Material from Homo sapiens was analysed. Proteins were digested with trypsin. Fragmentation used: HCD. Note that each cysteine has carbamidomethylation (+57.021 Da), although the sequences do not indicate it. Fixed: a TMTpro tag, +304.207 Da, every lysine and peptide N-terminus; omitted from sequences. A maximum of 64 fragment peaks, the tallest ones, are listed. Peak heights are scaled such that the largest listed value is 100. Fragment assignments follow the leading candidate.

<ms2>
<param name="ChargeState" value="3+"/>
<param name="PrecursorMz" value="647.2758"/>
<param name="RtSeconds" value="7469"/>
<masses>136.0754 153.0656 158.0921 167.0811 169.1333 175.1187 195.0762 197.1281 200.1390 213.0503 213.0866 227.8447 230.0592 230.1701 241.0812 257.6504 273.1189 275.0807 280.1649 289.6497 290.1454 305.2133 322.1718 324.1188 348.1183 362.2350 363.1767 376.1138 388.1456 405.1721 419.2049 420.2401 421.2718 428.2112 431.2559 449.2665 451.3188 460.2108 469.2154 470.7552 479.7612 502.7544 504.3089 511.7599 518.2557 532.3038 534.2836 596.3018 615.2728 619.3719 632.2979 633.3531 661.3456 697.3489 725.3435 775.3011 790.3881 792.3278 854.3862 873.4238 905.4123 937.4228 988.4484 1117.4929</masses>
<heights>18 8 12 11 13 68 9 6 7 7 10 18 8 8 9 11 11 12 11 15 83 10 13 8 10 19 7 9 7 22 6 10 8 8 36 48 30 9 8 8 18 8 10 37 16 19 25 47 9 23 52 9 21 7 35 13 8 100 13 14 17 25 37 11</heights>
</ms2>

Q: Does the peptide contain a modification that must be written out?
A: Yes, this peptide carries oxidation on M3 and phosphorylation on T6.

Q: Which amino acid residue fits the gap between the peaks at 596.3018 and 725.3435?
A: The gap amounts to 129.0417; the matching residue is glutamate (E) at residue mass 129.0426.

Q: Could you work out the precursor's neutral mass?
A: Neutral mass: 1938.806 Da; formula: (m/z − 1.00728) × 3.

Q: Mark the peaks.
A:
| m/z | ion |
|---|---|
| 175.1187 | y1+ +R |
| 290.1454 | y2+ +D |
| 405.1721 | y3+ +D |
| 518.2557 | y4+ +I |
| 632.2979 | y5+ +N |
| 792.3278 | y6+ +C |
| 905.4123 | y7+ +L |
| 362.2350 | b1+ +G |
| 449.2665 | b2+ +S |
| 596.3018 | b3+ +M(ox) |
| 725.3435 | b4+ +E |
| 854.3862 | b5+ +E |
| 158.0921 | y1-NH3+ |
| 273.1189 | y2-NH3+ |
| 388.1456 | y3-NH3+ |
| 615.2728 | y5-NH3+ |
| 775.3011 | y6-NH3+ |
| 988.4484 | y8-H3PO4+ |
| 1117.4929 | y9-H3PO4+ |
| 431.2559 | b2-H2O+ |
| 532.3038 | b3-CH4SO+ |
| 661.3456 | b4-CH4SO+ |
| 790.3881 | b5-CH4SO+ |
| 937.4228 | b6-H3PO4+ |
| 421.2718 | a2+ |
| 697.3489 | a4+ |
| 275.0807 | int(CN) |
| 305.2133 | cleaved tag |

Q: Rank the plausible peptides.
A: GSM(ox)EET(ph)LCNIDDR (almost certain, 99%)